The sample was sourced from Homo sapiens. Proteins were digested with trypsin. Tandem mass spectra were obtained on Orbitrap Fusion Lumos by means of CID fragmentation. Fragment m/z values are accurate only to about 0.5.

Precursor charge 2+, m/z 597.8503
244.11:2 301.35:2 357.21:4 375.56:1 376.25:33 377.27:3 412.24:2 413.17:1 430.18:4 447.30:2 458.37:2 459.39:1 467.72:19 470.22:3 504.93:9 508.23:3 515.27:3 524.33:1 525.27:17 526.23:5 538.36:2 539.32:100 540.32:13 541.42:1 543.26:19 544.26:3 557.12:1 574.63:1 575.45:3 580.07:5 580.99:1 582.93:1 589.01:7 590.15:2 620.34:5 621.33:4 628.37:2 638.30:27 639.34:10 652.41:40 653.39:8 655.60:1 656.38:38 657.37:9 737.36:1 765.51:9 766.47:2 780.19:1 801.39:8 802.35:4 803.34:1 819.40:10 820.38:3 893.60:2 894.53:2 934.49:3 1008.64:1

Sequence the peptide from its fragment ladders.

Precursor (2+) at m/z 597.8503: neutral mass 1193.686 Da.

y series from the C-terminal end, starting value H2O + H+ (19.018):
y1 376.25: +357.23 = K(+229.16)
y2 539.32: +163.07 = Y
y3 652.41: +113.09 = L/I
y4 765.51: +113.10 = L/I
y5 894.53: +129.02 = E
Delta (MH+ - last y): 300.16 = a mass that would fit H + Y, or N + W

b ladder, read from the N-terminal end, beginning with a proton (1.007):
b ion 430.18: +429.17 = residues left unassigned
b ion 543.26: +113.08 = L/I
b ion 656.38: +113.12 = L/I
b ion 819.40: +163.02 = Y
Going from the last b ion to the whole peptide (MH+ minus water): 357.28 = K(+229.16)

Result: [300.16]ELLYK(tmt), incomplete where a mass is shown. L = Leu or Ile.

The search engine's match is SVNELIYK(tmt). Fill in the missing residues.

Gap 300.16 -> SVN (300.143)
Total: 1193.686 Da calculated, 1193.686 Da from the precursor.

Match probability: 99%
Fragment ions:
376.25	y1
539.32	y2
652.41	y3
765.51	y4
894.53	y5
504.93	y6++
430.18	b4
543.26	b5
656.38	b6
819.40	b7
525.27	b5-H2O
638.30	b6-H2O
801.39	b7-H2O
515.27	a5
628.37	a6
589.01	prec-H2O++
377.27	y1 13C
540.32	y2 13C
544.26	b5 13C
653.39	y3 13C
657.37	b6 13C
766.47	y4 13C
820.38	b7 13C